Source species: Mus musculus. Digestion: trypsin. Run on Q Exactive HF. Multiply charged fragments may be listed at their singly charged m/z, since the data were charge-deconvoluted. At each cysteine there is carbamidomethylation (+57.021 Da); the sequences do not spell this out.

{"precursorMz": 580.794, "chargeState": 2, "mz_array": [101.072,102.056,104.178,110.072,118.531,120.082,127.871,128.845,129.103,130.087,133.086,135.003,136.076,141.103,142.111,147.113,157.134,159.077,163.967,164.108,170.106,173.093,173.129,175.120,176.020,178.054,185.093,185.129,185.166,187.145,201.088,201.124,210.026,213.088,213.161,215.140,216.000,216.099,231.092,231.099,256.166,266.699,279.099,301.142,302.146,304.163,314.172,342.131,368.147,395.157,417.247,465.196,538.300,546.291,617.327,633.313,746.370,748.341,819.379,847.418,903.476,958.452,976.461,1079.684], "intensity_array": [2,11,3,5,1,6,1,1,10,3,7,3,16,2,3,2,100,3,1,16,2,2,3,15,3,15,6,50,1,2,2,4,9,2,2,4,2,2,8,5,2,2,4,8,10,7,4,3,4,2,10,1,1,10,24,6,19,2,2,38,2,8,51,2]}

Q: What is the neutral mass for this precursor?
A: Result 1159.573 Da; calc: (m/z − 1.00728) × 2.

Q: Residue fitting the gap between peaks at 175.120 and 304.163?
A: A residue mass of 129.043, that of glutamate (E), matches the observed gap of 129.043.

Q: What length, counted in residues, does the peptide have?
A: It has 10 residues.

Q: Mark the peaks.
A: 175.120 [y1 +R], 304.163 [y2 +E], 417.247 [y3 +L], 546.291 [y4 +E], 617.327 [y5 +A], 746.370 [y6 +E], 847.418 [y7 +T], 976.461 [y8 +E], 185.129 [b2 +AI], 314.172 [b3 +E], 958.452 [y8-H2O], 157.134 [a2], 173.093 [internal EA-CO], 201.088 [internal EA], 213.088 [internal ET-H2O], 231.099 [internal ET], 102.056 [immonium E]

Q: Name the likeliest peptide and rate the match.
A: AIETEAELER [99%]